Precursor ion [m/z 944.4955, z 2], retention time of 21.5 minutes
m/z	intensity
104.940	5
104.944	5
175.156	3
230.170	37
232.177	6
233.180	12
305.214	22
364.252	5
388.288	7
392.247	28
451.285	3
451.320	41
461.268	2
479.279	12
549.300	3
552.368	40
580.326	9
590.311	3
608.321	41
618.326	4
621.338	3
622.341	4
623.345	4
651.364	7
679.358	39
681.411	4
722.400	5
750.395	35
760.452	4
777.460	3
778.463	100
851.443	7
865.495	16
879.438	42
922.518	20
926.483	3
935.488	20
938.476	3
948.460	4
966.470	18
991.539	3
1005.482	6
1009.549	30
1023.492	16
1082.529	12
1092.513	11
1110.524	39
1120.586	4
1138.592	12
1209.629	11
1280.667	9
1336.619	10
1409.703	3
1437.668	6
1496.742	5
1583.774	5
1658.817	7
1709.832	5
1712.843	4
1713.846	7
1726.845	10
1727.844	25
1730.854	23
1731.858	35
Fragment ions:
  451.320 y1
  552.368 y2
  681.411 y3
  778.463 y4
  865.495 y5
  922.518 y6
  1009.549 y7
  1138.592 y8
  1209.629 y9
  1280.667 y10
  1409.703 y11
  1496.742 y12
  392.247 b1
  479.279 b2
  608.321 b3
  679.358 b4
  750.395 b5
  879.438 b6
  966.470 b7
  1023.492 b8
  1110.524 b9
  1336.619 b11
  1437.668 b12
  760.452 y4-H2O
  991.539 y7-H2O
  1120.586 y8-H2O
  461.268 b2-H2O
  590.311 b3-H2O
  948.460 b7-H2O
  1005.482 b8-H2O
  1092.513 b9-H2O
  364.252 a1
  451.285 a2
  580.326 a3
  651.364 a4
  722.400 a5
  851.443 a6
  938.476 a7
  1082.529 a9
  935.488 prec-H2O^2+
  305.214 tag ion
Candidate sequences:
  (+304.21)-SSEAAESGSPETK(+304.21): 0.99
Theoretical neutral mass: 1886.9718 Da; Precursor error: +2.4 ppm; Matched intensity: 76%; Backbone bonds with an ion: 12 of 12; Source protein: Small ribosomal subunit protein mS22 (MRPS22, P82650); Protein positions: 54-66; Species: Homo sapiens

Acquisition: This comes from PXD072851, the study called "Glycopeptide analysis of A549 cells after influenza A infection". Host proteins cross-linked to influenza A haemagglutinin were knocked down by siRNA in A549 cells, and the effect on the host proteome and on haemagglutinin glycosylation after infection was measured. Full proteome and glycopeptide-enriched samples were TMT-labelled, pooled and pre-fractionated before LC-MS/MS; these runs are full-proteome fractions of one TMT set. Sample details: organism: Homo sapiens; influenza A virus; strain: A549; material: cells; fraction: F13. Cleaved with trypsin. For these spectra the fragmentation method was HCD.